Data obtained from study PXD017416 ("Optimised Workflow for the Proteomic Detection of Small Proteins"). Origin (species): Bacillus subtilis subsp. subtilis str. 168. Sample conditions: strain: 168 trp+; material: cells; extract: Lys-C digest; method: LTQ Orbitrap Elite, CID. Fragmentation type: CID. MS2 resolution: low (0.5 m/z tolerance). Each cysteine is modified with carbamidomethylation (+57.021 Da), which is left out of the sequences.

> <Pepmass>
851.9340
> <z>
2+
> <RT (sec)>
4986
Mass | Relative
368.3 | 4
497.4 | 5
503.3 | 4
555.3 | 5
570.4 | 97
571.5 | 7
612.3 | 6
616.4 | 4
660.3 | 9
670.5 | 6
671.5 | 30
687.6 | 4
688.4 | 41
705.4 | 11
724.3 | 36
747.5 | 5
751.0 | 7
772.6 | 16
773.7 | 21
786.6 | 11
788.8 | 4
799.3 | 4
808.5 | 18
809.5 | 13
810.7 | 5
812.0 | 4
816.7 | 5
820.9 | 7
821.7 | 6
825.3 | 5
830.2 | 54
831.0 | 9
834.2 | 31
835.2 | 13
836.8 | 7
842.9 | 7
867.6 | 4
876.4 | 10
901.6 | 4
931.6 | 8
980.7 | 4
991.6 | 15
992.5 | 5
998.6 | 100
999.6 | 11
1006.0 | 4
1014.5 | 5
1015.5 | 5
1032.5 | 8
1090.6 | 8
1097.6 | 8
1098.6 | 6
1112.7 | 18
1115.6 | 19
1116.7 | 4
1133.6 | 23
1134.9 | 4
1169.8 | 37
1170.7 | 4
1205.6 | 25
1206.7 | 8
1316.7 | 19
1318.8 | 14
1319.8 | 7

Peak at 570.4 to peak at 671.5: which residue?
Spacing 101.1 -> threonine (T), residue mass 101.0.

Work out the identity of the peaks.
* 570.4 = y6+
* 671.5 = y7+
* 772.6 = y8+
* 901.6 = y9+
* 998.6 = y10+
* 1112.7 = y11+
* 1169.8 = y12+
* 1316.7 = y13+
* 724.3 = y14++
* 705.4 = b7+
* 931.6 = b9+
* 1032.5 = b10+
* 1133.6 = b11+
* 786.6 = b16++
* 980.7 = y10-H2O+
* 688.4 = b7-NH3+
* 1014.5 = b10-H2O+
* 1015.5 = b10-NH3+
* 1115.6 = b11-H2O+
* 571.5 = y6+ iso1
* 999.6 = y10+ iso1
* 1170.7 = y12+ iso1

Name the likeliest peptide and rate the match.
1) VGVMFGNPETTPGGRAL (firm)

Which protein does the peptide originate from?
Protein RecA (recA, P16971), residues 197 to 213.

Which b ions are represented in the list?
b7, b9, b10, b11 and b16.

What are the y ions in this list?
y6, y7, y8, y9, y10, y11, y12, y13 and y14.